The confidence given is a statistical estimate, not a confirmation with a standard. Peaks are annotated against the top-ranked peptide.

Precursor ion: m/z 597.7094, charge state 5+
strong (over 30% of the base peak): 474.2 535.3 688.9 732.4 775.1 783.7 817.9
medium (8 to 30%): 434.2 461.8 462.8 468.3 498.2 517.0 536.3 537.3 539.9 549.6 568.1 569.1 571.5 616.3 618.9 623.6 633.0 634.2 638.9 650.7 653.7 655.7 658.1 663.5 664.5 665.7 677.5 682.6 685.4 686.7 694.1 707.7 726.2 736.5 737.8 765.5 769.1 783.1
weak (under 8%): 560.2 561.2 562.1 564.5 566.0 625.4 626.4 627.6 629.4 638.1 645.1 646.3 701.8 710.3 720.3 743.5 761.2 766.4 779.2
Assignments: y3 434.2, y4 535.3, y4 isotope 536.3, y5 663.5, b19+++ 732.4, y12++ 775.1, b14++ 783.7
Proposed sequence: DQIRTSQGPKHTSEIRLDMQKTMQR
Conf.: 90%
Modified residues: none | Molecular formula: C122H210N42O41S2 | Theoretical neutral mass: 2983.5080 Da | Precursor mass error: +0.9 ppm | Matched intensity: 27% | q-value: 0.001 | Taxon: Schizosaccharomyces pombe | Order not shown by the fragments: D1-S13, I15-M19, M23-R25

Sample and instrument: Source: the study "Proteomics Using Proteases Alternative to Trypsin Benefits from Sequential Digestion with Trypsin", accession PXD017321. Source organism: Schizosaccharomyces pombe OY26. Sample conditions: strain: oy26; material: whole cell lysate; extract: in-gel digest with AspN. The enzyme used for digestion was Asp-N. MS/MS on LTQ Orbitrap Elite, fragmentation by CID. Fragments were measured at unit resolution, so match them within 0.5 m/z.